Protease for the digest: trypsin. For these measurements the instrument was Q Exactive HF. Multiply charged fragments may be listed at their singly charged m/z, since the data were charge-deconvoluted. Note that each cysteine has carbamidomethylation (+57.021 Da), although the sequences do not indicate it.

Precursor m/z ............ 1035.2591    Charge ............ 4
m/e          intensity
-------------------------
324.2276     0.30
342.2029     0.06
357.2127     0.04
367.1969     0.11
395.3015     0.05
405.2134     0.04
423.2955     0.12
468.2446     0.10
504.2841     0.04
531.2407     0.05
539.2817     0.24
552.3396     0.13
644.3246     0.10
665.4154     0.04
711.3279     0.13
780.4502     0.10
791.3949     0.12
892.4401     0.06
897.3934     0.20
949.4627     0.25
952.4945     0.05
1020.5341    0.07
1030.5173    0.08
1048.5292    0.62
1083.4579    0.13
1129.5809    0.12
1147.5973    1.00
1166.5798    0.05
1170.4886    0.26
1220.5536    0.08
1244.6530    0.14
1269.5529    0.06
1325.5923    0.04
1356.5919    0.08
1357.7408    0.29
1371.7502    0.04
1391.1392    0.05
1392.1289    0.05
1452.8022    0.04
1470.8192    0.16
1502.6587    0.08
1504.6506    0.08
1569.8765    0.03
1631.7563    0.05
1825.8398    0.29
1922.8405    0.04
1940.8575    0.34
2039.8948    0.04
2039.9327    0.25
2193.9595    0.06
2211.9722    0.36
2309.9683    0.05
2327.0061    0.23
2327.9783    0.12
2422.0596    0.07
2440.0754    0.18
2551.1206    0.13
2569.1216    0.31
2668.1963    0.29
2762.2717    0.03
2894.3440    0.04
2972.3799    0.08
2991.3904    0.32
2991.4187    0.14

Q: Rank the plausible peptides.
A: SKGEELFTGVVPILVELDGDVN[+0.9840]GHKFSVSGEGEGDATYGK - fairly confident, 95%

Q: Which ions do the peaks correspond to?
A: 324.23 int(PIL) | 342.20 int(LVE) | 357.21 int(TGVV) | 367.20 y3 | 405.21 int(FTGV) | 423.30 int(VPIL) | 468.24 y4 | 531.24 b5 | 539.28 y5 | 552.34 int(PILVE) | 644.32 b6 | 711.33 y7 | 791.39 b7 | 892.44 b8 | 897.39 y9 | 949.46 b9 | 1020.53 a10 | 1030.52 b10-18 | 1048.53 b10 | 1083.46 y11 | 1129.58 b11-18 | 1147.60 b11 | 1170.49 y12 | 1220.55 y24^2+ | 1244.65 b12 | 1269.55 y13 | 1325.59 y26-18^2+ | 1356.59 y14 | 1357.74 b13 | 1391.14 y27^2+ | 1452.80 b14-18 | 1470.82 b14 | 1569.88 b15 | 1631.76 y16 | 1825.84 y18 | 1922.84 y19-18 | 1940.86 y19 | 2039.93 y20 | 2193.96 y22-18 | 2211.97 y22 | 2309.97 y23-17 | 2327.01 y23 | 2422.06 y24-18 | 2440.08 y24 | 2551.12 y25-18 | 2569.12 y25 | 2668.20 y26 | 2894.34 y28 | 2991.42 y29

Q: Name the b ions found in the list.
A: b5, b6, b7, b8, b9, b10, b11, b12, b13, b14 and b15.

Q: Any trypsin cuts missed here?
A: 2 missed, following K2 and K25.

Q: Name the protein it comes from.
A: Green fluorescent protein (GFP, P42212, Aequorea victoria), residues 2 to 41.